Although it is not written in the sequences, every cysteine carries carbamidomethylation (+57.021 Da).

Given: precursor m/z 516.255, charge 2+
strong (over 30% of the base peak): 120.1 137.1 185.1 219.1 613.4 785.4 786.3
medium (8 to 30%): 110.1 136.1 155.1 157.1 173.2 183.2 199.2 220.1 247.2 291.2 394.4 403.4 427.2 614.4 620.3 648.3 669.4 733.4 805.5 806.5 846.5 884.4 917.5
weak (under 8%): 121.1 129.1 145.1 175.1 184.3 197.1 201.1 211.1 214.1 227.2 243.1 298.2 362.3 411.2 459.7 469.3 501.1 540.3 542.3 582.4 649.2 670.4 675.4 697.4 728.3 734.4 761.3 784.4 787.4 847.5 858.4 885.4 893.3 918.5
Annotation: {"185.1": "y1", "219.1": "a2", "247.2": "b2", "427.2": "y3", "542.3": "y4", "613.4": "y5", "614.4": "y5 M+1", "728.3": "y6", "785.4": "y7", "786.3": "y7 M+1", "884.4": "y8", "885.4": "y8 M+1"}
Candidate peptides:
1. FVGDADLER(+10) [near certain, 99%]
PTMs: a heavy SILAC label on R9
Neutral mass: 1030.495 Da

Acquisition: The material is from Homo sapiens. The measurements were made on Orbitrap Fusion. Low-resolution MS/MS; allow 0.5 m/z on fragment masses.